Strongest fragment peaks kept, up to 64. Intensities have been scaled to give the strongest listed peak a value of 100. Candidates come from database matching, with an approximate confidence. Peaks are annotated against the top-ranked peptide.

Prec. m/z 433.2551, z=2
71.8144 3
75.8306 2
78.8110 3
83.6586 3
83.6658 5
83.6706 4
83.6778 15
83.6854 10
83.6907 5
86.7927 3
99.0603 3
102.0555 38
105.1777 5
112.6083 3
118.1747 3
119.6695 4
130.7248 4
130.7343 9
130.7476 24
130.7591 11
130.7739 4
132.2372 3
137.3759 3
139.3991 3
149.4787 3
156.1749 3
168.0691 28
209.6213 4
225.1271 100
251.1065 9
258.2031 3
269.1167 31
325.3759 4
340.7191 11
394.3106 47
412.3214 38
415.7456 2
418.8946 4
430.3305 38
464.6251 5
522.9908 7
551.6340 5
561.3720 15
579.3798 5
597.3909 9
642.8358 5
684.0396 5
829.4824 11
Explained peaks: 251.1065 [y2-H2O+]; 269.1167 [y2+]; 579.3798 [b6-H2O+]; 597.3909 [b6+]
Hits:
* TVGILLSY (prob. 45%)
* none of these (prob. 55%)
Observed mass: 864.496 Da

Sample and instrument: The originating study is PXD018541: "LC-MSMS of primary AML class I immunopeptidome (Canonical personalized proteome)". The sample derives from Homo sapiens. Recorded for this sample: material: leukemic blasts; clinical group: acute myeloid leukemia; extract: MHC class I peptides. No enzymatic digestion preceded the measurement of these peptides. Source instrument: Q Exactive HF.